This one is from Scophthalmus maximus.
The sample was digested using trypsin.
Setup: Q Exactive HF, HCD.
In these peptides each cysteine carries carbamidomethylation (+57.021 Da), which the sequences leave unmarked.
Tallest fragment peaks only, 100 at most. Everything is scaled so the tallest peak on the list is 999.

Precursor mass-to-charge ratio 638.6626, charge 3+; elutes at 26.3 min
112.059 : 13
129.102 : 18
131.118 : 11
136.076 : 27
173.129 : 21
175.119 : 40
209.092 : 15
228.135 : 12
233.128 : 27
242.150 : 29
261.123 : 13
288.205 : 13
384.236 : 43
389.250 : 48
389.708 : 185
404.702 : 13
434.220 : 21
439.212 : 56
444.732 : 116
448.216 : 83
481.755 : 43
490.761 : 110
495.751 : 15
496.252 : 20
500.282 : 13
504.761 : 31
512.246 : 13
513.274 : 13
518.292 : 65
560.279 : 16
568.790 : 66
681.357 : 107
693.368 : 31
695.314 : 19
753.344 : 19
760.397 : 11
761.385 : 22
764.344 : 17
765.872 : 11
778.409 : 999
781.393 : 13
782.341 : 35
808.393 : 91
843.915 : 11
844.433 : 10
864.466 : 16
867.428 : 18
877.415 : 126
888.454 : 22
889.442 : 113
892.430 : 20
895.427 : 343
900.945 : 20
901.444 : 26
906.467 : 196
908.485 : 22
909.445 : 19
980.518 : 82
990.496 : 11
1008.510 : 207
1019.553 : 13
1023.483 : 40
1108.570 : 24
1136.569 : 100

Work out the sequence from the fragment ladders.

The precursor has m/z 638.6626 and charge 3+, which gives a neutral mass of 1912.966 Da.

Series: y; read from: C-terminus; start: water plus a proton (19.018):
y1 175.119: +156.101 = R
y2 288.205: +113.086 = L/I
y3 389.250: +101.045 = T
y4 518.292: +129.042 = E
y5 681.357: +163.065 = Y
y6 778.409: +97.052 = P
y7 906.467: +128.058 = Q
y8 1019.553: +113.086 = L/I
From the last y ion up to MH+: 894.42 = residues not identified by this step

Here is the b series, read from the N-terminus and starting from a proton (1.007):
b2 228.135: +227.128 = a mass that would fit A + R, or L/I + N, or Q + V
b3 384.236: +156.101 = R
b? 693.368: +309.132 = residues not identified by this step
b? 808.393: +115.025 = D
b? 895.427: +87.034 = S
b? 1008.510: +113.083 = L/I
b? 1136.569: +128.059 = Q

What the steps support is [227.128 Da]R[309.132 Da]DSLQPYETLR; they leave the rest open. Any L could be I.

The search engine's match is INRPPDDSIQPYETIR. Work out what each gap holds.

IN accounts for the 227.128 gap (calc. 227.127).
PPD accounts for the 309.132 gap (calc. 309.132).
Whole peptide: calculated 1912.964 Da, measured 1912.966.

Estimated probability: 0.99
Assignments:
mz,ion
778.409,y6
895.427,b8
1008.510,b9
906.467,y7
389.708,y6++
877.415,b8-H2O
444.732,y7-H2O++
889.442,y7-NH3
681.357,y5
1136.569,b10
808.393,b7
448.216,b8++
980.518,a9
568.790,b10++
518.292,y4
439.212,b8-H2O++
389.250,y3
384.236,b3
175.119,y1
504.761,b9++
693.368,b6
242.150,IQ internal
136.076,immonium Y
233.128,PY-CO internal
901.444,y15++ iso1
1108.570,a10
888.454,y7-H2O
761.385,y6-NH3
900.945,y15++
892.430,y15-NH3++
867.428,a8
560.279,b10-NH3++
495.751,b9-H2O++
1019.553,y8
404.702,b7++
261.123,PY internal
500.282,y4-H2O
288.205,y2
228.135,b2
765.872,y13++
990.496,b9-H2O
760.397,y6-H2O